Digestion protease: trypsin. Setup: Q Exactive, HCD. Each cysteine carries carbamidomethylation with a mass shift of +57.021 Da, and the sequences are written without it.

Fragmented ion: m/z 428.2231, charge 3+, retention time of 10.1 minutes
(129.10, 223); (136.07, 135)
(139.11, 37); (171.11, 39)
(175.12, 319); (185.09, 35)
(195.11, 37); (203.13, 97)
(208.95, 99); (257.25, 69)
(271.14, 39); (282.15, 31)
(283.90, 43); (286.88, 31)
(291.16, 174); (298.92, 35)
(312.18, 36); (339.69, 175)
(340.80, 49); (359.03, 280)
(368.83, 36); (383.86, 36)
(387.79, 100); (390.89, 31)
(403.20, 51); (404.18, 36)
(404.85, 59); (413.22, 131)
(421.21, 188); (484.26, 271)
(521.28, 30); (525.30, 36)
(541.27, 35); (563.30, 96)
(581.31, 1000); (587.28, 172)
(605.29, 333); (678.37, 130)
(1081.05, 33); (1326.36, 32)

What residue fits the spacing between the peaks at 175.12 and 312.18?
The residue mass of histidine (H) is 137.06, which matches the gap of 137.06.

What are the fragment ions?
[(175.12, "y1"), (312.18, "y2"), (413.22, "y3"), (484.26, "y4"), (581.31, "y5"), (291.16, "y5++"), (678.37, "y6"), (339.69, "y6++"), (421.21, "b3"), (605.29, "b5"), (563.30, "y5-H2O"), (282.15, "y5-H2O++"), (403.20, "b3-H2O"), (404.18, "b3-NH3"), (587.28, "b5-H2O"), (185.09, "int. PS"), (195.11, "int. PP"), (136.07, "imm(Y)")]

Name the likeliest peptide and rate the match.
KYEPSPPATHR
Reliability: 0.99

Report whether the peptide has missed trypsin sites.
Cleavage was missed after K1, for a total of 1.

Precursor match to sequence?
Calculated m/z: 428.2228; error: +0.7 ppm.

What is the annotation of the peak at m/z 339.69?
m/z 339.69, ion y6++, the last 6 residues (PPATHR), charge 2+.